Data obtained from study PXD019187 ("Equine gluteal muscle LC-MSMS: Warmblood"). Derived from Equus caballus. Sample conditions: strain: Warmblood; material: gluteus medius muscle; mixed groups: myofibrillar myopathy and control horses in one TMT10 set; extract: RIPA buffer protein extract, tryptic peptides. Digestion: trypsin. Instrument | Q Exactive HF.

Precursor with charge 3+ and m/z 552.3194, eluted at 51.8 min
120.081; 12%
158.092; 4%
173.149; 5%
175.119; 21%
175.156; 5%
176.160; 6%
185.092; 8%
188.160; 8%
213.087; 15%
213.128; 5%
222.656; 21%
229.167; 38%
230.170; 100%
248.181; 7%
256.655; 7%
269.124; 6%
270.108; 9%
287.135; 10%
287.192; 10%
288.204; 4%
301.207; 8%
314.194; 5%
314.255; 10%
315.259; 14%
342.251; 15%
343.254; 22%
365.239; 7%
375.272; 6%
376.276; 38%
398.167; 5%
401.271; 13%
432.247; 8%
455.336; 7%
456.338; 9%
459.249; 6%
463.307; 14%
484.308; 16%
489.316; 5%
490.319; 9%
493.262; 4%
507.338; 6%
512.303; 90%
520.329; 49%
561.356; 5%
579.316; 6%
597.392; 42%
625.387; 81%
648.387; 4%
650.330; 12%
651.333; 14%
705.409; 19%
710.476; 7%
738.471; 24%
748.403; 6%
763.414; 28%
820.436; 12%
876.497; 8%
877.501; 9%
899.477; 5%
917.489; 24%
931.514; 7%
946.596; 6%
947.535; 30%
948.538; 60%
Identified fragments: y1 +K(tmt) 376.276; y2 +S 463.307; y3 +G 520.329; y4 +Q 648.387; y5 +G 705.409; y6 +D 820.436; y7 +P 917.489; y7^2 459.249; b1 +(tmt)-G 287.192; b3 +PQ 512.303; b4 +I 625.387; b5 +L 738.471; y7-H2O 899.477; a3 484.308; a4 597.392; a5 710.476; int PDG 270.108; int PDGQ 398.167; tag ion 230.170
Best candidate: (tmt)-GPQILPDGQGSK(tmt)
Match confidence: secure, 99%
Not ruled out: none in contention
Mods: a TMT 6/10/11-plex tag on the N-terminus and a TMT 6/10/11-plex tag on K12 | Elemental formula: C67[13C]8H125N17[15N]2O22 | Error: -5.5 ppm | Share of listed intensity explained: 51% | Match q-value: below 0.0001 | Order taken from the database: P2-Q3